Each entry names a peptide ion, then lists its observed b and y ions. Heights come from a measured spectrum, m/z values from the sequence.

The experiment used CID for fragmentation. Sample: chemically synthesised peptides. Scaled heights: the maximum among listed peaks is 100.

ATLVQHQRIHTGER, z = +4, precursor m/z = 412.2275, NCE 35
173.09:30 b2
175.12:4 y1
200.43:1 y5+++
231.62:6 y4++
238.13:1 y6+++
286.18:2 b3
290.16:1 y7+++
300.15:2 y5++
304.16:2 y2
312.18:1 b8+++
325.68:1 b6++
332.85:2 y8+++
349.87:2 b9+++
356.69:1 y6++
361.18:4 y3
385.24:6 b4
389.71:9 b7++
395.56:2 b10+++
421.22:12 y10+++
429.24:2 b11+++
434.74:1 y7++
448.25:21 b12+++
454.24:81 y11+++
462.23:5 y4
467.76:1 b8++
498.77:9 y8++
513.30:2 b5
525.62:100 y13+++
567.30:8 y9++
599.29:2 y5
631.33:6 y10++
643.36:1 b11++
650.36:3 b6
671.87:1 b12++
680.86:2 y11++
712.37:1 y6
737.41:1 y12++

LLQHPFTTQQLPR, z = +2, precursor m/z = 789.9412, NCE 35
227.18:1 b2
272.17:3 y2
355.23:2 b3
385.26:2 y3
419.23:1 b7++
492.29:15 b4
495.77:1 y8++
513.31:2 y4
544.30:6 y9++
589.35:2 b5
612.83:9 y10++
641.37:3 y5
654.36:1 b11++
676.86:8 y11++
733.40:5 y12++
742.42:5 y6
837.46:1 b7
843.47:5 y7
938.51:1 b8
990.54:7 y8
1066.57:2 b9
1087.59:100 y9
1194.63:1 b10
1224.65:11 y10
1307.71:5 b11
1352.71:1 y11
1404.76:1 b12
1465.79:1 y12

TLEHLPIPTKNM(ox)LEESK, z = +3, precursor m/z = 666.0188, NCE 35
215.14:3 b2
234.14:17 y2
241.12:1 b4++
303.16:1 y5++
344.18:6 b3
346.19:3 b6++
363.19:5 y3
402.73:1 b7++
433.70:3 y7++
451.26:1 b8++
481.24:10 b4
492.23:5 y4
497.75:10 y8++
548.27:2 y9++
565.83:12 b10++
594.32:67 b5
596.80:65 y10++
605.31:6 y5
691.38:23 b6
701.87:100 y12++
752.35:6 y6
758.41:28 y13++
804.46:41 b7
817.43:12 b14++
826.94:38 y14++
866.39:15 y7
881.96:32 b15++
891.46:40 y15++
901.51:1 b8
925.47:34 b16++
948.00:1 y16++
994.49:3 y8
1002.56:7 b9
1095.54:4 y9
1130.66:4 b10
1192.59:7 y10
1402.72:2 y12
1515.81:1 y13

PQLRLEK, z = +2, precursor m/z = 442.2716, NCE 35
147.11:13 y1
226.12:37 b2
248.16:2 b4++
273.17:1 y4++
276.16:3 y2
304.70:2 b5++
329.72:1 y5++
339.20:6 b3
369.22:23 b6++
389.24:7 y3
393.75:15 y6++
495.30:11 b4
545.34:17 y4
608.39:13 b5
658.42:100 y5
737.43:80 b6
786.48:35 y6

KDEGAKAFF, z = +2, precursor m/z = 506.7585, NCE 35
166.09:12 y1
244.13:14 b2
251.12:1 b5++
292.17:1 y5++
313.15:37 y2
315.17:5 b6++
350.68:4 b7++
373.17:16 b3
384.19:4 y3
385.20:1 y7++
424.22:67 b8++
430.19:2 b4
442.71:2 y8++
501.23:7 b5
512.29:6 y4
583.32:4 y5
629.33:50 b6
640.35:27 y6
700.36:29 b7
769.39:39 y7
847.43:21 b8
884.41:100 y8

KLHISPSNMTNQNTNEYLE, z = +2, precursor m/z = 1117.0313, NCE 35
379.25:2 b3
424.21:2 y3
492.33:8 b4
553.25:1 y4
555.29:1 b10++
579.36:8 b5
612.31:1 b11++
667.29:2 y5
676.34:1 b12++
676.41:1 b6
733.36:2 b13++
763.45:1 b7
768.34:2 y6
783.89:1 b14++
840.91:7 b15++
877.49:5 b8
882.38:3 y7
905.43:30 b16++
986.96:55 b17++
996.44:2 y17++
1008.53:12 b9
1010.44:5 y8
1043.50:100 b18++
1109.58:2 b10
1124.49:1 y9
1223.62:8 b11
1225.53:4 y10
1351.68:10 b12
1356.57:1 y11
1465.72:7 b13
1470.62:1 y12
1557.65:1 y13
1566.77:4 b14
1654.70:9 y14
1680.81:2 b15
1741.73:8 y15
1809.85:1 b16
1854.82:1 y16
1972.92:1 b17
1991.88:2 y17

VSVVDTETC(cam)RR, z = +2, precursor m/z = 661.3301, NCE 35
187.11:1 b2
286.18:2 b3
331.22:1 y2
361.17:1 y5++
385.24:2 b4
411.70:100 y6++
469.21:3 y7++
491.25:1 y3
500.27:2 b5
518.75:3 y8++
568.28:5 y9++
592.30:9 y4
601.32:1 b6
611.80:3 y10++
721.34:1 y5
730.36:1 b7
822.39:6 y6
831.41:1 b8
937.42:2 y7
991.44:1 b9
1036.48:1 y8
1135.55:1 y9
1147.54:7 b10

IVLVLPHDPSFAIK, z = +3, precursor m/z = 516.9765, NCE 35
147.11:1 y1
166.12:1 y3++
213.16:9 b2
260.20:1 y2
326.24:2 b3
331.23:1 y3
331.70:1 y6++
386.76:1 b7++
389.21:1 y7++
425.31:1 b4
444.27:1 b8++
457.74:1 y8++
478.30:1 y4
506.27:3 y9++
536.31:1 b10++
538.40:1 b5
562.81:4 y10++
565.33:1 y5
609.85:1 b11++
612.34:9 y11++
662.39:1 y6
668.88:100 y12++
701.91:1 b13++
718.42:6 y13++
772.51:1 b7
777.41:1 y7
887.53:1 b8
914.47:1 y8
1011.53:1 y9
1124.61:1 y10

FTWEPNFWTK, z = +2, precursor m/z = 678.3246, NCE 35
248.16:2 y2
249.12:7 b2
396.71:1 y6++
434.24:6 y3
435.20:5 b3
461.23:1 y7++
554.27:46 y8++
564.25:29 b4
581.31:2 y4
604.79:6 y9++
661.30:1 b5
695.35:1 y5
775.34:2 b6
792.40:100 y6
921.45:27 y7
922.41:12 b7
1107.53:41 y8
1108.49:22 b8
1208.57:1 y9
1209.54:3 b9